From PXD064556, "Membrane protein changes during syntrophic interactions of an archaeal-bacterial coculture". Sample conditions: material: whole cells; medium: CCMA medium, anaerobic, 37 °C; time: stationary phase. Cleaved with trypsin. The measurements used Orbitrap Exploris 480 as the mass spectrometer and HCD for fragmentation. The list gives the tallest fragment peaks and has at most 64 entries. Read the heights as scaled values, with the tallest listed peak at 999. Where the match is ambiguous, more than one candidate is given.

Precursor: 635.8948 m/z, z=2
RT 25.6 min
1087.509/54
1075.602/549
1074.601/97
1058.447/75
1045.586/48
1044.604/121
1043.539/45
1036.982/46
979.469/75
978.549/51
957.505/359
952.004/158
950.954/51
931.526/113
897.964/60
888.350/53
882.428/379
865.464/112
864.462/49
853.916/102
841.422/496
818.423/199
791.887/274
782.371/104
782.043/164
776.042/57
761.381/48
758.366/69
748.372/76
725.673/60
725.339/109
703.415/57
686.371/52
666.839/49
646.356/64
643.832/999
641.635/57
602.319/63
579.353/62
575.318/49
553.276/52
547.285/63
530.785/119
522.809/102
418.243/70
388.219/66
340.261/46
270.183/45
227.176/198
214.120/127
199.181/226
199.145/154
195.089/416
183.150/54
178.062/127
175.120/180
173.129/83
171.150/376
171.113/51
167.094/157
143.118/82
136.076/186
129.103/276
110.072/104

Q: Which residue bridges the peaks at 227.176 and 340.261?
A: The separation is 113.085, consistent with leucine or isoleucine (L/I) at residue mass 113.084.

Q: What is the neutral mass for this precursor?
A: 1269.775 Da, found by subtracting 1.00728 from the m/z and multiplying the difference by 2.

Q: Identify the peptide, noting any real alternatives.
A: {"ILLIDKASLER": "secure"}

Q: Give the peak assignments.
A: 175.120 [y1], 575.318 [y5], 703.415 [y6], 931.526 [y8], 1044.604 [y9], 522.809 [y9^2+], 579.353 [y10^2+], 227.176 [b2], 340.261 [b3], 199.181 [a2]
Further peaks fit a co-eluting peptide: VNVSIKPSALYSQAKPVDVEGSVR, 4+, precursor 636.60. Ions: 214.120 [b2], 418.243 [y4], 547.285 [y5], 646.356 [y6], 761.381 [y7], 957.505 [y9]